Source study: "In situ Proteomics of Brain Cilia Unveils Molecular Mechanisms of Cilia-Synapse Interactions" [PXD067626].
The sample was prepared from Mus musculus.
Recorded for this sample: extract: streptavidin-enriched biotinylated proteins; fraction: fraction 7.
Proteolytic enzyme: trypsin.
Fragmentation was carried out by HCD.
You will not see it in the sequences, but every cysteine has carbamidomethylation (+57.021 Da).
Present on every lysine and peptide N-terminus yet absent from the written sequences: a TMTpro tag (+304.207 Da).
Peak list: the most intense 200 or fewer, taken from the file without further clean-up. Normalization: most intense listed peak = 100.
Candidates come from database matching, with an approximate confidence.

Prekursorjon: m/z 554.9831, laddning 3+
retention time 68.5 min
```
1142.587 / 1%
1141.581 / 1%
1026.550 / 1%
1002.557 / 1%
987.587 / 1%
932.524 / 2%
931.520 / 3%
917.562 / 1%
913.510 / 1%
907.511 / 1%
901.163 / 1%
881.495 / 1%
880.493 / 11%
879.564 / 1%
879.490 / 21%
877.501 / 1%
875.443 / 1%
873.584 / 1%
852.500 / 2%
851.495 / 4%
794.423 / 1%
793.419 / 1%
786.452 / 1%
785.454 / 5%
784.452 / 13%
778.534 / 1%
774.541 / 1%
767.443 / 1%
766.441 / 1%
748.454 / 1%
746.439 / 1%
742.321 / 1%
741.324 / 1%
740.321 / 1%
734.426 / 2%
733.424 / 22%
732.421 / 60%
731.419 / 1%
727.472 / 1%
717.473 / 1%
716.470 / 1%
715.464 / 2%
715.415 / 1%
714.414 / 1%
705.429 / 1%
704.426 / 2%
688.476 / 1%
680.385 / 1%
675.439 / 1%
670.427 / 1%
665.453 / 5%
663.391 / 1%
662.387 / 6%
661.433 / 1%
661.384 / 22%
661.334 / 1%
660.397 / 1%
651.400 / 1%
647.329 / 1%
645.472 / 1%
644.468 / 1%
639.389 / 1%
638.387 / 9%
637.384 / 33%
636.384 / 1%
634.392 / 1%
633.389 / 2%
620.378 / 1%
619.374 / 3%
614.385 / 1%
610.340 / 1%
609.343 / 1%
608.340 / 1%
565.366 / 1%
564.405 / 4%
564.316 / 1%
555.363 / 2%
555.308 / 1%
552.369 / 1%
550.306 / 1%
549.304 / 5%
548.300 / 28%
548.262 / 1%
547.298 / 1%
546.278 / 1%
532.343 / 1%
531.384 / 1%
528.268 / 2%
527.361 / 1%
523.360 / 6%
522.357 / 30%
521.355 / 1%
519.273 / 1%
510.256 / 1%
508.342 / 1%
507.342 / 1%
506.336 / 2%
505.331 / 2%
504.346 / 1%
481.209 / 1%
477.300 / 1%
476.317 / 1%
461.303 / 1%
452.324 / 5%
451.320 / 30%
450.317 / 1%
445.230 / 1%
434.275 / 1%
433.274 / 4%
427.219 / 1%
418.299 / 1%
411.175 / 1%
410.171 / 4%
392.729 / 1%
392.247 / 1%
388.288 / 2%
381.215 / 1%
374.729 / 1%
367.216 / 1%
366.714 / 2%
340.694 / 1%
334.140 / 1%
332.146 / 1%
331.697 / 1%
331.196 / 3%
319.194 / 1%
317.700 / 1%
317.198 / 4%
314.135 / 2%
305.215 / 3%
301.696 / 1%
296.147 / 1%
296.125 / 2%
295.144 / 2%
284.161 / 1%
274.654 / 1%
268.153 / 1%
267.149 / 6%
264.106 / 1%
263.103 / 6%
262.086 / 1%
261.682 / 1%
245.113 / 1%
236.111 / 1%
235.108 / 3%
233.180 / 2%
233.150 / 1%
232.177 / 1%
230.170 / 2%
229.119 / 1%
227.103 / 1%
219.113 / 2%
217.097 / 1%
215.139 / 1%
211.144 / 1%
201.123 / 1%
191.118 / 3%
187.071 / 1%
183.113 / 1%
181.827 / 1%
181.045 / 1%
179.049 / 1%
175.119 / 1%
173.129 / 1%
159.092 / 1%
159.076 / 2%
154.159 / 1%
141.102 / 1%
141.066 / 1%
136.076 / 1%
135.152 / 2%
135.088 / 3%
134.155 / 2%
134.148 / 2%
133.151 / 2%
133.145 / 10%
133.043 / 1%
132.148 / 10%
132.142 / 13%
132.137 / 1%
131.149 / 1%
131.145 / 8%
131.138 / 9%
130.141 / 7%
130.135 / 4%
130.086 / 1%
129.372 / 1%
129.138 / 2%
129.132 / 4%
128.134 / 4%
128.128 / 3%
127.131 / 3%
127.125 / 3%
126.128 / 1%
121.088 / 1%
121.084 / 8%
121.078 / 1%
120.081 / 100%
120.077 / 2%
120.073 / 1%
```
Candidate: QDIAFFDAK
Estimated probability: 0.99
Mods: only the fixed ones
Molecular formula: C65[13C]14H121N13[15N]4O21
Monoisotopic mass: 1661.9274 Da
Precursor error: +0.0 ppm
Matched intensity: 85%
Cleavages seen: 8 of 8
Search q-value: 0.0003
Source protein: Mitochondrial potassium channel ATP-binding subunit (Abcb8, Q9CXJ4)
Position in protein: 220-228
Observed mass: 1661.927 Da
Order not fixed by the main ion series: none
Peak labels: 451.320 = y1; 522.357 = y2; 261.682 = y2^2+; 637.384 = y3; 319.194 = y3^2+; 784.452 = y4; 392.729 = y4^2+; 931.520 = y5; 1002.557 = y6; 433.274 = b1; 548.300 = b2; 661.384 = b3; 732.421 = b4; 879.490 = b5; 1026.550 = b6; 1141.581 = b7; 504.346 = y2-18; 505.331 = y2-17; 619.374 = y3-18; 766.441 = y4-18; 913.510 = y5-18; 714.414 = b4-18; 633.389 = a3; 704.426 = a4; 851.495 = a5; 159.076 = int(DA-28); 187.071 = int(DA); 191.118 = int(AF-28); 201.123 = int(DI-28); 219.113 = int(AF); 229.119 = int(DI); 235.108 = int(FD-28); 263.103 = int(FD); 267.149 = int(FF-28); 295.144 = int(FF); 334.140 = int(FDA); 410.171 = int(FFD); 481.209 = int(AFFD); 120.081 = F immonium; 305.215 = cleaved tag; 126.128 = tag reporter; 127.125 = tag reporter; 127.131 = tag reporter; 128.128 = tag reporter; 128.134 = tag reporter; 129.132 = tag reporter; 129.138 = tag reporter; 130.135 = tag reporter; 130.141 = tag reporter; 131.138 = tag reporter; 131.145 = tag reporter; 131.149 = tag reporter; 132.137 = tag reporter; 132.142 = tag reporter; 132.148 = tag reporter; 133.145 = tag reporter; 133.151 = tag reporter; 134.148 = tag reporter; 134.155 = tag reporter; 135.152 = tag reporter; 121.084 = F immonium isotope; 236.111 = int(FD-28) isotope; 264.106 = int(FD) isotope; 268.153 = int(FF-28) isotope; 296.147 = int(FF) isotope; 411.175 = int(FFD) isotope; 434.275 = b1 isotope; 452.324 = y1 isotope; 523.360 = y2 isotope; 549.304 = b2 isotope; 550.306 = b2 2nd isotope; 620.378 = y3-18 isotope; 634.392 = a3 isotope; 638.387 = y3 isotope; 639.389 = y3 2nd isotope; 662.387 = b3 isotope; 663.391 = b3 2nd isotope; 705.429 = a4 isotope; 715.415 = b4-18 isotope; 733.424 = b4 isotope; 734.426 = b4 2nd isotope; 767.443 = y4-18 isotope; 785.454 = y4 isotope; 786.452 = y4 2nd isotope; 852.500 = a5 isotope; 880.493 = b5 isotope; 881.495 = b5 2nd isotope; 932.524 = y5 isotope; 1142.587 = b7 isotope